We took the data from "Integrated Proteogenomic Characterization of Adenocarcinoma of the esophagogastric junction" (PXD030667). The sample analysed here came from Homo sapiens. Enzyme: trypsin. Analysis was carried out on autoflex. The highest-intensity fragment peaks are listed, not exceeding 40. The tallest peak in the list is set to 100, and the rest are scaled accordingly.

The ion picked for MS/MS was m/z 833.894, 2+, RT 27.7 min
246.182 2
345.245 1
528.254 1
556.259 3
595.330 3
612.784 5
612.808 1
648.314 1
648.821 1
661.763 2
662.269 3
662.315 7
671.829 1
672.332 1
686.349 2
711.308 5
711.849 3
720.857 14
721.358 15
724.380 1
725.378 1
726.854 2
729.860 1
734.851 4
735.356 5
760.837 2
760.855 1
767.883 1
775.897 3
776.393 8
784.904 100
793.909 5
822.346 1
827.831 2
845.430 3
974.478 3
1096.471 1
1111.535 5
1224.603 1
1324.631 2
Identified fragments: 246.182 = y2 | 345.245 = y3 | 845.430 = y7 | 974.478 = y8 | 1111.535 = y9 | 1224.603 = y10 | 612.808 = y10^2 | 686.349 = y11^2 | 556.259 = b4 | 822.346 = b6 | 661.763 = b10^2 | 711.308 = b11^2 | 760.837 = b12^2 | 720.857 = y12-H3PO4^2 | 595.330 = b5-H3PO4 | 724.380 = b6-H3PO4 | 612.784 = b10-H3PO4^2 | 662.315 = b11-H3PO4^2 | 711.849 = b12-H3PO4^2 | 528.254 = a4 | 784.904 = precursor-H3PO4^2 | 662.269 = b10^2 13C | 721.358 = y12-H3PO4^2 13C
Rank 1: KS(ph)FLHEQEENVVK
Certainty: 99%
Competing matches: none found
Chemical formula: C70H112N19O26P; Intensity explained: 82%; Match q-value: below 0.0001; Neutral mass: 1665.773 Da